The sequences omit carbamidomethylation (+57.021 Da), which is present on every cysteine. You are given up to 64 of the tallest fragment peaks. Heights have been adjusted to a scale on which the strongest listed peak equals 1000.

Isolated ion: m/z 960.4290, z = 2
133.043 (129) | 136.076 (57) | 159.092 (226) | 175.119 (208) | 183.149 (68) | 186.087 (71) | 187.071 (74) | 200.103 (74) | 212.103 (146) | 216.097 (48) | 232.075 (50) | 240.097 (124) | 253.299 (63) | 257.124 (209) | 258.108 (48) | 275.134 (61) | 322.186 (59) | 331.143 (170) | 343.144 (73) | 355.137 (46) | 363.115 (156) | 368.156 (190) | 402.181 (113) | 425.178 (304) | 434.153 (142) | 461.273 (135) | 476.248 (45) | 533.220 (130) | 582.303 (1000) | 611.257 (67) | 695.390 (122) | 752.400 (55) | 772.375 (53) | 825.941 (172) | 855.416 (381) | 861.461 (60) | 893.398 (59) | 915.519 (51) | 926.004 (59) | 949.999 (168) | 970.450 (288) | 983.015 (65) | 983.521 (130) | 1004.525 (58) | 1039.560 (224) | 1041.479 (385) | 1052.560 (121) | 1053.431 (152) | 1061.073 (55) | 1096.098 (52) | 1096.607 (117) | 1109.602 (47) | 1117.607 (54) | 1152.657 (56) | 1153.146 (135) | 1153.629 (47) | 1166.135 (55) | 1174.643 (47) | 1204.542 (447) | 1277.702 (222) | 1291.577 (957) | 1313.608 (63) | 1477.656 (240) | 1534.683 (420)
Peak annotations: 175.119: y1, 322.186: y2, 582.303: y4, 695.390: y5, 855.416: y6, 970.450: y7, 1041.479: y8, 1204.542: y9, 1291.577: y10, 1477.656: y11, 1534.683: y12, 187.071: b2, 258.108: b3, 240.097: b3-H2O, 368.156: b4-H2O, 425.178: b5-H2O, 611.257: b6-H2O, 186.087: int. QG, 200.103: int. AQ, 257.124: int. GAQ, 331.143: int. GWS, 133.043: imm. C(cam), 136.076: imm. Y, 159.092: imm. W
Peptide call: EGAQGWSYADCLPYFR (90%)
Modified residues: only the fixed ones; Molecular formula: C87H118N22O26S; Monoisotopic mass: 1918.8308 Da; Matched intensity: 63%; Backbone bonds with an ion: 13 of 15; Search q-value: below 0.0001; From protein: Glucose-methanol-choline oxidoreductase N-terminal domain-containing protein (NEMVEDRAFT_v1g112320, A7SBK1); Position in protein: 118-133; Species: Nematostella vectensis; Measured neutral mass: 1918.843 Da; Order taken from the database: E1-G2, P13-Y14

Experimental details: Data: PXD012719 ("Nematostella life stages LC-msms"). organism=Nematostella vectensis. Proteins were digested with trypsin. The measurements used Q Exactive as the mass spectrometer and HCD for fragmentation.